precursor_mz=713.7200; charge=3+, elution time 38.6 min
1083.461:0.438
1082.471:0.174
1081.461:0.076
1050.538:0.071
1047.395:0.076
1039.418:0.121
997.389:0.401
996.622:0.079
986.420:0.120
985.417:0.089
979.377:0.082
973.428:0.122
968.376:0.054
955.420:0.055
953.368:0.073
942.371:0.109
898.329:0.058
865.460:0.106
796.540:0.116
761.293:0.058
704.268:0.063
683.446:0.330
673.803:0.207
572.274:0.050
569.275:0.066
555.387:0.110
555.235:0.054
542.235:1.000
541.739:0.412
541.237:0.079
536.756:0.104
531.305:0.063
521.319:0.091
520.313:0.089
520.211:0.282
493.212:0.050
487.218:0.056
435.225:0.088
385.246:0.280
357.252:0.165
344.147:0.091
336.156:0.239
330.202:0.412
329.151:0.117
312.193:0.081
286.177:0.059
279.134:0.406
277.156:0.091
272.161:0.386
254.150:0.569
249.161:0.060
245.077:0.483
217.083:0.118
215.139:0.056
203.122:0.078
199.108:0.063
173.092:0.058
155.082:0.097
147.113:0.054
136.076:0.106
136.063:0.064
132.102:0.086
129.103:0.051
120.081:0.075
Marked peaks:
| m/z | ion |
|---|---|
| 147.113 | y1 |
| 555.387 | y5 |
| 683.446 | y7 |
| 796.540 | y8 |
| 996.622 | y10 |
| 973.428 | b10 |
| 129.103 | y1-18 |
| 955.420 | b10-18 |
| 203.122 | a2 |
Call: MVTSPDEAAAVAAEIGAPVVIK
Conf.: 90%
Runners-up: none found
Modified residues: none | Error: +4.1 ppm | Backbone bonds with an ion: 6 of 21 | Protein: Succinate--CoA ligase [ADP-forming] subunit beta (sucC, A0A1M6BK30) | Precursor neutral mass: 2138.138 Da | Residues whose order the peaks leave open: M1-A10, V11-A12, A13-E14, G16-A17, P18-I21

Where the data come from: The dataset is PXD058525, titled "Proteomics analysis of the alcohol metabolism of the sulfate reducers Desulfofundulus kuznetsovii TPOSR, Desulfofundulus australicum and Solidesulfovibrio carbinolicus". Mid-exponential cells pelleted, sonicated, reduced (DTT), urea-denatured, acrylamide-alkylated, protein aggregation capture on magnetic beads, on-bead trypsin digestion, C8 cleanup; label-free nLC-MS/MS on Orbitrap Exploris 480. Conditions of this sample: organism: Desulfofundulus kuznetsovii; strain: TPOSR; material: cells; genotype: wild type; treatment: electron donor: butanol; dose: 5 mM; medium: sulfate basal medium with cobalt and vitamin B12; time: mid-exponential phase; setting: 55 °C. The proteins were cleaved with trypsin. Measured on Orbitrap Exploris 480 (HCD).